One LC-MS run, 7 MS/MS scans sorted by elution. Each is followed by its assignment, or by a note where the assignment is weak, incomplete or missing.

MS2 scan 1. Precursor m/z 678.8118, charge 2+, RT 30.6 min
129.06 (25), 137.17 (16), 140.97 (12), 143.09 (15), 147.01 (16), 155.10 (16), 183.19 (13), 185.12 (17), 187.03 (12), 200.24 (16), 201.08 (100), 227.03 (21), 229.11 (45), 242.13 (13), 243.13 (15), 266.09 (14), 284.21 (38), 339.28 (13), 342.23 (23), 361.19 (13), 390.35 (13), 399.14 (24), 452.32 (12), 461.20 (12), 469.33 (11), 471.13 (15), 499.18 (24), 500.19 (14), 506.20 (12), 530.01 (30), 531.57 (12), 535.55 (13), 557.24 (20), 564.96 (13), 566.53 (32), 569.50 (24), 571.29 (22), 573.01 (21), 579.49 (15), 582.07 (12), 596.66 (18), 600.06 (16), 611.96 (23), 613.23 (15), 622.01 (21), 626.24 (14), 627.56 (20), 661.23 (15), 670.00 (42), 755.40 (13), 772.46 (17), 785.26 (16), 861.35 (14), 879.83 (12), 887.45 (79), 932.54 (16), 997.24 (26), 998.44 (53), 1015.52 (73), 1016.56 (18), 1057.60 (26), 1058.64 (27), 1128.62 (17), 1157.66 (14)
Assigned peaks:
- 137.17: y1-H2O
- 155.10: y1
- 201.08: a2
- 229.11: b2
- 266.09: y2-H2O
- 284.21: y2
- 342.23: b3
- 399.14: y3
- 452.32: b4-H2O
- 564.96: y9²⁺
- 670.00: p-H2O²⁺
- 772.46: y6
- 887.45: y7
- 998.44: y8-NH3
- 1015.52: y8
- 1016.56: y8 isotope
- 1128.62: y9
Match: DLIQDQNMDEK[Label:13C(6)15N(2)]
Confidence in the match: 0.99

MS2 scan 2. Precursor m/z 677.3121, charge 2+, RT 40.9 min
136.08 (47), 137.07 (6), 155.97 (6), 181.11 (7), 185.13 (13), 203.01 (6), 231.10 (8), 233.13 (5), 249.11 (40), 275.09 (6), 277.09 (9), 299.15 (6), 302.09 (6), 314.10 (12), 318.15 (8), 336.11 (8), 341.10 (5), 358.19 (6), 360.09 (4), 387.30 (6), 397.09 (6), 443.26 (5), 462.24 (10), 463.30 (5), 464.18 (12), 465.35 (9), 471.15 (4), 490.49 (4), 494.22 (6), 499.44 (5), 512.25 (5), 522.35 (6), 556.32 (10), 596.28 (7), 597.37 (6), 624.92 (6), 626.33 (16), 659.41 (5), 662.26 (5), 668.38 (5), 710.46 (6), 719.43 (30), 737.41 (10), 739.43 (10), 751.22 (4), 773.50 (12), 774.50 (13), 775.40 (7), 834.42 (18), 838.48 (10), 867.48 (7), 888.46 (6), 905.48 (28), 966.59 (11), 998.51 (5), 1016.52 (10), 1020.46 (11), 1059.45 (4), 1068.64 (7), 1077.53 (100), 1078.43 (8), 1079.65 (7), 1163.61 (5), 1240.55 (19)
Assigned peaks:
- 136.08: imm(Y)
- 185.13: y1
- 249.11: a2
- 277.09: b2
- 314.10: y2
- 443.26: y3
- 556.32: y4
- 668.38: p-H2O²⁺
- 719.43: y5
- 834.42: y6
- 888.46: y7-NH3
- 905.48: y7
- 1020.46: y8
- 1059.45: y9-H2O
- 1077.53: y9
- 1078.43: y9 isotope
- 1240.55: y10
Match: LYGDADYLEER[Label:13C(6)15N(4)]
Confidence in the match: 0.99

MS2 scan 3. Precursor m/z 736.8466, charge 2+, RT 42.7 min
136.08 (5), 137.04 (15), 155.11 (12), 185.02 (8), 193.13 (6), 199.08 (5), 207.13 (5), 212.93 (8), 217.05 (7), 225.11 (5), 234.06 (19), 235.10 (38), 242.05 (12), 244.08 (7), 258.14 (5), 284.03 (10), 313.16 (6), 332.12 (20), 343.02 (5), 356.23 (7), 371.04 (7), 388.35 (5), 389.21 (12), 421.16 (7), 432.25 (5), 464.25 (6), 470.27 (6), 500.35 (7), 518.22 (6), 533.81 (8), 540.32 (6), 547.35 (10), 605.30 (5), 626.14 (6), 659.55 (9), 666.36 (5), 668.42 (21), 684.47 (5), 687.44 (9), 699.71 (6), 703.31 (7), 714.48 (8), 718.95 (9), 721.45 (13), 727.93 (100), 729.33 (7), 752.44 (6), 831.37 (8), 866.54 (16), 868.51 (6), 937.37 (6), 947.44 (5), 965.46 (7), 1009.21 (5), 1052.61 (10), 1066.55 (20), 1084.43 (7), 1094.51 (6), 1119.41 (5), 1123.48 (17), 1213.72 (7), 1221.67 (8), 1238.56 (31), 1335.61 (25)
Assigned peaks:
- 137.04: y1-H2O
- 155.11: y1
- 207.13: a2
- 217.05: b2-H2O
- 225.11: y2-NH3
- 235.10: b2
- 242.05: y2
- 332.12: b3-H2O
- 389.21: y3
- 421.16: b4
- 518.22: y4
- 605.30: y5
- 668.42: y12²⁺
- 703.31: b7-H2O
- 721.45: b7
- 727.93: p-H2O²⁺
- 752.44: y6
- 866.54: y7
- 868.51: b8
- 937.37: b9-H2O
- 947.44: y8-H2O
- 965.46: y8
- 1052.61: y9
- 1066.55: b10-H2O
- 1084.43: b10
- 1123.48: y10
- 1238.56: y11
- 1335.61: y12
Match: HPDASVNFSEFSK[Label:13C(6)15N(2)]
Confidence in the match: 0.99

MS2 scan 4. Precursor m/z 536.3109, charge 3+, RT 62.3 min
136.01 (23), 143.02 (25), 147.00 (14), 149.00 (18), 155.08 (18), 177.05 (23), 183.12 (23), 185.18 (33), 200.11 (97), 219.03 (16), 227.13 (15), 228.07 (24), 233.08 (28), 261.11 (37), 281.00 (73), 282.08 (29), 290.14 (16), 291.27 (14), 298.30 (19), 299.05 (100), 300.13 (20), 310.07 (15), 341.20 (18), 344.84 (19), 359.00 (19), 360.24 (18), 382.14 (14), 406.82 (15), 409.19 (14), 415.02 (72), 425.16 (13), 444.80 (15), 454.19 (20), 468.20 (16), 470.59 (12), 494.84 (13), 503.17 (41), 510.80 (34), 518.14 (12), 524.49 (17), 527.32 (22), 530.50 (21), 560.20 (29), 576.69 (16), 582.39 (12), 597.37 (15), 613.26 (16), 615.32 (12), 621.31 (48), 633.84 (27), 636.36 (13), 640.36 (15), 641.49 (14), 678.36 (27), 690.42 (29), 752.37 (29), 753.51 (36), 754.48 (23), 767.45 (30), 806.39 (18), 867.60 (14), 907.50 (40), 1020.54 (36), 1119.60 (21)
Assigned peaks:
- 136.01: imm(Y)
- 147.00: y1
- 200.11: a2
- 228.07: b2
- 310.07: y2
- 341.20: b3
- 409.19: y3
- 454.19: y7²⁺
- 510.80: y8²⁺
- 530.50: p-H2O³⁺
- 560.20: y9²⁺
- 621.31: y5
- 633.84: y10²⁺
- 640.36: b11-H2O²⁺
- 690.42: y11²⁺
- 806.39: y6
- 907.50: y7
- 1020.54: y8
- 1119.60: y9
Match: NILFVITK[Carbamidomethyl]PDVYK
Confidence in the match: 0.70
Competing matches: NILFVITKPD[Carbamidomethyl]VYK (confidence 0.05); none of these (confidence 0.25)

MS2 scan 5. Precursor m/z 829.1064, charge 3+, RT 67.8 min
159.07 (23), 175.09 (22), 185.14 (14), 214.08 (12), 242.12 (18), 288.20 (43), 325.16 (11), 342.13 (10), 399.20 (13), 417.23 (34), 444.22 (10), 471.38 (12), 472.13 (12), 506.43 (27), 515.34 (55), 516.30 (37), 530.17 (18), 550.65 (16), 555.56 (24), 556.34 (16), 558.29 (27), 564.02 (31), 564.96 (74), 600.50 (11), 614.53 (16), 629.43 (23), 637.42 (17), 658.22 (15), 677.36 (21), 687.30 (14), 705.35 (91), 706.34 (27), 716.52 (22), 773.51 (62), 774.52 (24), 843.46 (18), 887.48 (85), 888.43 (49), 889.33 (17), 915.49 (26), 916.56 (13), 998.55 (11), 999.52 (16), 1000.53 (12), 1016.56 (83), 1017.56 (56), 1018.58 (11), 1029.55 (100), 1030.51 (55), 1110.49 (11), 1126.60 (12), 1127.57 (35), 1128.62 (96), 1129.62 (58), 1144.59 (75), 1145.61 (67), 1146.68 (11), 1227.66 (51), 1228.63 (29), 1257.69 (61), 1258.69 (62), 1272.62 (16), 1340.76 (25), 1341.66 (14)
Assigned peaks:
- 159.07: a2
- 175.09: y1
- 288.20: y2
- 399.20: y3-H2O
- 417.23: y3
- 515.34: b9²⁺
- 516.30: y4
- 558.29: b5
- 564.96: b10²⁺
- 614.53: b11²⁺
- 629.43: y5
- 677.36: a6
- 687.30: b6-H2O
- 705.35: b6
- 706.34: b6 isotope
- 716.52: y6
- 773.51: y7
- 774.52: y7 isotope
- 915.49: b8
- 916.56: b8 isotope
- 999.52: y9-H2O
- 1017.56: y9
- 1018.58: y9 isotope
- 1029.55: b9
- 1030.51: b9 isotope
- 1127.57: y10-H2O
- 1128.62: b10
- 1129.62: b10 isotope
- 1145.61: y10
- 1146.68: y10 isotope
- 1227.66: b11
- 1228.63: b11 isotope
- 1258.69: y11
- 1340.76: b12
- 1341.66: b12 isotope
Match: SVYAHFPINVVIQEN[Deamidated]GSLVEIR
Confidence in the match: 0.80
Competing matches: SVYAHFPIN[Deamidated]VVIQENGSLVEIR (confidence 0.10)

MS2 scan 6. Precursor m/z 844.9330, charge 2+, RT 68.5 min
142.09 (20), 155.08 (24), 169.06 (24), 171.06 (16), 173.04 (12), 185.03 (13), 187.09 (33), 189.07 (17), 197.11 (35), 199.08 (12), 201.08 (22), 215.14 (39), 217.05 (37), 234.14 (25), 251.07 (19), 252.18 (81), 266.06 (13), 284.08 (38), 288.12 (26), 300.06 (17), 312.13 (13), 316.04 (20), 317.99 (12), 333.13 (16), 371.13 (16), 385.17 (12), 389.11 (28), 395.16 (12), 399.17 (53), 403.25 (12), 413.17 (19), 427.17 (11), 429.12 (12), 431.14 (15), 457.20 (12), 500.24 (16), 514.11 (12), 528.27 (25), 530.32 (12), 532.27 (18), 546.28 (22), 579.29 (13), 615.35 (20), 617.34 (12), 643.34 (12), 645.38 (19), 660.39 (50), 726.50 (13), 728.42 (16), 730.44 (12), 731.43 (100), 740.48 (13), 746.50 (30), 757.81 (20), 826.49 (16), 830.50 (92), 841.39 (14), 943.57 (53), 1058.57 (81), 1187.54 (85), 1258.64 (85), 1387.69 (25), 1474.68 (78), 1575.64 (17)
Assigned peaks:
- 155.08: y1
- 187.09: a2
- 197.11: b2-H2O
- 215.14: b2
- 234.14: y2-H2O
- 252.18: y2
- 284.08: b3-H2O
- 399.17: y3
- 403.25: a4
- 413.17: b4-H2O
- 431.14: b4
- 528.27: y4-H2O
- 546.28: y4
- 643.34: y5-NH3
- 660.39: y5
- 731.43: y6
- 830.50: y7
- 841.39: b8-H2O
- 943.57: y8
- 1058.57: y9
- 1187.54: y10
- 1258.64: y11
- 1387.69: y12
- 1474.68: y13
- 1575.64: y14
Match: ITSEAEDLVANFFPK[Label:13C(6)15N(2)]
Confidence in the match: 0.99

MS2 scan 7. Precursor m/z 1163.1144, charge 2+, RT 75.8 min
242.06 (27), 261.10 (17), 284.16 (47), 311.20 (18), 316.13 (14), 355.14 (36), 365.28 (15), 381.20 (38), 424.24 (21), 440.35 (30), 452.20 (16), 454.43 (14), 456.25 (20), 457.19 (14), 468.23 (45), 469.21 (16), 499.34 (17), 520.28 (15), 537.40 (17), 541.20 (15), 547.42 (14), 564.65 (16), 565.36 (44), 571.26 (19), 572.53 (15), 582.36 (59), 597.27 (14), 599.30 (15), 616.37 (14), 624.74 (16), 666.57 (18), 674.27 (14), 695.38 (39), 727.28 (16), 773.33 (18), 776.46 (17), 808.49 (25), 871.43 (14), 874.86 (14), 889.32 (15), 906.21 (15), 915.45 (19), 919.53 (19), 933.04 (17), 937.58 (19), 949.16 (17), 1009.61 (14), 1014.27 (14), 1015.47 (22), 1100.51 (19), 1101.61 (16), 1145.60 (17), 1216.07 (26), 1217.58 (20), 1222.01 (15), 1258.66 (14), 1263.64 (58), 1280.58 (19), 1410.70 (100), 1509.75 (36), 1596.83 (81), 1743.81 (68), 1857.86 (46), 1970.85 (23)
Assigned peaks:
- 284.16: y2 or b3
- 355.14: b4
- 381.20: y3
- 440.35: a5
- 468.23: y4
- 469.21: y4 isotope
- 565.36: b6-NH3
- 582.36: b6 or y5
- 695.38: y6
- 808.49: y7
- 915.45: b9
- 919.53: y8-H2O
- 937.58: y8
- 1100.51: y9
- 1101.61: y9 isotope
- 1263.64: y10
- 1410.70: y11
- 1509.75: y12
- 1596.83: y13
- 1743.81: y14
- 1857.86: y15
- 1970.85: y16
Match: LGLALNFSVFYYEILNSPEK[Label:13C(6)15N(2)]
Confidence in the match: 0.99

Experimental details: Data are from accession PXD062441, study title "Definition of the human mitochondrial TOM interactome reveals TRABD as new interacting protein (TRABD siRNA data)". The material is from Homo sapiens. The sample: strain: HEK293 Flp-In T-REx; material: whole cell lysate; medium: SILAC DMEM high glucose with 10% dialyzed FBS; time: 72 h after siRNA transfection; silac mix: TRABD siRNA versus non-targeting siRNA. Digestion: trypsin. Fragment spectra were generated by HCD and measured on Orbitrap Ascend. Fragment masses are of low resolution, good to about 0.5 m/z.